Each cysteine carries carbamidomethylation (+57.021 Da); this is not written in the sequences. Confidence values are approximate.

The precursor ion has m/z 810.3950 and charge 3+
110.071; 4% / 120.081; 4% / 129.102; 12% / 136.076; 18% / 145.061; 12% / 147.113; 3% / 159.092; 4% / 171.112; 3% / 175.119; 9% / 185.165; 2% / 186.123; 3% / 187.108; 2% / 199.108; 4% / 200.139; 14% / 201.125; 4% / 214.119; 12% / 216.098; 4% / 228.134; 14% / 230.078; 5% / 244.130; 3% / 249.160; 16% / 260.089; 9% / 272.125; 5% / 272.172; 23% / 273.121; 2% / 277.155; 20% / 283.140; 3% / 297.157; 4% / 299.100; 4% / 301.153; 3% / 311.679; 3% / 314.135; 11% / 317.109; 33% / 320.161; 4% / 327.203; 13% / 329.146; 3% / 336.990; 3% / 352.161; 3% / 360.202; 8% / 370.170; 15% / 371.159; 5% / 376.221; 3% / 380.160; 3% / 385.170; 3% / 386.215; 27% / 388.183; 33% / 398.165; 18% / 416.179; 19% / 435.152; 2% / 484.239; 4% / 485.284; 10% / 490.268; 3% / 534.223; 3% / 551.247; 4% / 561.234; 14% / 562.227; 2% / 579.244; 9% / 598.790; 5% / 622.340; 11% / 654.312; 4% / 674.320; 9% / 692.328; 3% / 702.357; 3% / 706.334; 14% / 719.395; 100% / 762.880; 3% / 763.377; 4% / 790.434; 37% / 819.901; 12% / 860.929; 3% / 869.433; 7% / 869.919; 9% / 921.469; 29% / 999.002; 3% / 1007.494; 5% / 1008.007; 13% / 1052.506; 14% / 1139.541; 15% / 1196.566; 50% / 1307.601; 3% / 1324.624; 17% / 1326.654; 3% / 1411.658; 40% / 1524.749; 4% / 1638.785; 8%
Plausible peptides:
* SGN[+0.9840]GVYLVNLSQGSMMAPHVNPR: firm, 99%
Modified residues: deamidation on N3; Chemical formula: C103H165N31O33S2; Calculated monoisotopic mass: 2428.1627 Da; Intensity explained: 86%; Backbone bonds with an ion: 21 of 22; Residues whose order the peaks leave open: S1-G2
Ions assigned: immonium H at 110.071; immonium Y at 136.076; b2 at 145.061; y1 at 175.119; int VN-CO at 186.123; int NL-CO at 200.139; int LS at 201.125; int VN at 214.119; int SQ at 216.098; int NL at 228.134; int GN[+0.9840]G at 230.078; int YL-CO at 249.160; b3 at 260.089; int N[+0.9840]GV at 272.125; y2 at 272.172; int SQG at 273.121; int YL at 277.155; b4-H2O at 299.100; y5 2+ at 311.679; b4 at 317.109; int GVY at 320.161; int LVN at 327.203; int GN[+0.9840]GV at 329.146; y6 2+ at 360.202; int VYL at 376.221; y3 at 386.215; a5 at 388.183; b5-H2O at 398.165; b5 at 416.179; y4 at 485.284; int YLVN at 490.268; a6 at 551.247; b6-H2O at 561.234; b6 at 579.244; y11 2+ at 598.790; y5 at 622.340; y12-NH3 2+ at 654.312; b7-H2O at 674.320; b7 at 692.328; y13 2+ at 706.334; y6 at 719.395; y14 2+ at 762.880; y14 2+ 13C at 763.377; y7 at 790.434; y15 2+ at 819.901; y16-NH3 2+ at 860.929; y16 2+ at 869.433; y8 at 921.469; y18-NH3 2+ at 999.002; y18 2+ at 1007.494; y9 at 1052.506; y10 at 1139.541; y11 at 1196.566; y12-NH3 at 1307.601; y12 at 1324.624; y13 at 1411.658; y14 at 1524.749; y15 at 1638.785

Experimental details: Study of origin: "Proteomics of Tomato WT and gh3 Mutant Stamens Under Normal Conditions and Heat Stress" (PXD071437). Species sampled: Solanum lycopersicum. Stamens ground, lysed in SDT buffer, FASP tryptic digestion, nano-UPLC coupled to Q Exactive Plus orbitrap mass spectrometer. Experimental condition: strain: Micro-Tom; material: stamens from 10 mm floral buds. Proteolytic enzyme: trypsin.